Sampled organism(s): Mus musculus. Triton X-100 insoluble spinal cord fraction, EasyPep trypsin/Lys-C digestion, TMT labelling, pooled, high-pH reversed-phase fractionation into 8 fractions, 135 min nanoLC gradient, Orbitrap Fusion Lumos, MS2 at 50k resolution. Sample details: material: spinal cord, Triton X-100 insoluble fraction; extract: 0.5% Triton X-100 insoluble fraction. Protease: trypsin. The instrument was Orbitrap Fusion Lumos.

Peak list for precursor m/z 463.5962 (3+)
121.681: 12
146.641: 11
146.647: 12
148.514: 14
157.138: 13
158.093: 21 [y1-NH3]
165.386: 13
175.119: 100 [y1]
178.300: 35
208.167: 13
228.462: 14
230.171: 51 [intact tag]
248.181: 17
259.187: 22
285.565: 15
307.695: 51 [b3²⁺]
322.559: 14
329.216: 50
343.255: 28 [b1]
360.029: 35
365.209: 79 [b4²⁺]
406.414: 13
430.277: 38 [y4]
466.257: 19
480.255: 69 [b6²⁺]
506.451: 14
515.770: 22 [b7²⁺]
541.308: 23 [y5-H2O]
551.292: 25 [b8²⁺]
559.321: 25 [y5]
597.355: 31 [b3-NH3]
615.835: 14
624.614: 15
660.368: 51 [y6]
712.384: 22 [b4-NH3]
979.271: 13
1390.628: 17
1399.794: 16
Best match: [+229.1629]-LRDDTEAAIR (prob. 0.99)
PTMs: a TMT 6/10/11-plex tag on the N-terminus | Molecular formula: C55[13C]4H102N17[15N]O20 | Monoisotopic mass: 1387.7622 Da | Share of listed intensity explained: 61% | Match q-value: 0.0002 | Source protein: Neurofilament medium polypeptide (Nefm, P08553) | Residues: 193-202 | Protein's organism: Mus musculus | Residues the ladder does not order: R2-D3